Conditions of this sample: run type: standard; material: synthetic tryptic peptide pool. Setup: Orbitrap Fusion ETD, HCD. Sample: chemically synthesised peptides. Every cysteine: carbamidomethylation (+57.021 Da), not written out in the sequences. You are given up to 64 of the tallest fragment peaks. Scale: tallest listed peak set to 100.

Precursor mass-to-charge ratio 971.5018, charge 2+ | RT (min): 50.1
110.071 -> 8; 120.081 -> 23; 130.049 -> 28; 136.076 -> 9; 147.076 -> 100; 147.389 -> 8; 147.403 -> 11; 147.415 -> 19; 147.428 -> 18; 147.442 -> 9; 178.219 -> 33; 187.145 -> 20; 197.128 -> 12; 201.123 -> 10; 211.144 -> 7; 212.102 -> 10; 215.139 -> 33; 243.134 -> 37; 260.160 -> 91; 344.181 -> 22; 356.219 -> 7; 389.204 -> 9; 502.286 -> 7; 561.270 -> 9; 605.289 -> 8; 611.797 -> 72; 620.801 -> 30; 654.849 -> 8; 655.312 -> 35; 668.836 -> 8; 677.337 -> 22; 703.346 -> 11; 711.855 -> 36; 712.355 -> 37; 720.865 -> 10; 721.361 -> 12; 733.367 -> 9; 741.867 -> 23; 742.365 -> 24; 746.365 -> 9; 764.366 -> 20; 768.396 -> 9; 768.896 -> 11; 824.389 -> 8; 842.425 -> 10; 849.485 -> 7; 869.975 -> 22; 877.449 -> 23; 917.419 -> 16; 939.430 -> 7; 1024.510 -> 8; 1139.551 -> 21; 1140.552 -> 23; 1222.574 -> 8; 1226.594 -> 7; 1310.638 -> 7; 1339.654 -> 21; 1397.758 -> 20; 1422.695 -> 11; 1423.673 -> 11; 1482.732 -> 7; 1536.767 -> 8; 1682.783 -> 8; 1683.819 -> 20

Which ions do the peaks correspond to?
y1 147.08
y2 260.16
y3 389.20
y4 502.29
b2 201.12
b7 764.37
b8 877.45
b9 1024.51
b10 1139.55
b11 1226.59
b12 1339.65
b13++ 720.87
y1-NH3 130.05
y2-NH3 243.13
b7-H2O 746.37
b10-H2O++ 561.27
b11-NH3++ 605.29
b13-H2O 1422.70
b13-NH3 1423.67
b13-H2O++ 711.86
b13-NH3++ 712.36
b14-NH3 1536.77
b14-H2O++ 768.40
b14-NH3++ 768.90
int(LT-CO) 187.15
int(LT-H2O) 197.13
int(PN) 212.10
int(LT) 215.14
int(TLE) 344.18
int(LEL) 356.22
int(PNQSHL) 677.34
imm H 110.07
imm F 120.08
b13++ M+1 721.36
b10 M+1 1140.55

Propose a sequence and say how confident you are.
LSPNQSHLFDSLTLELQ [99%]

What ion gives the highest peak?
You are looking at y1 at m/z 147.076, which corresponds to the last residue (Q), charge 1+.

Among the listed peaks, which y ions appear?
y1, y2, y3 and y4.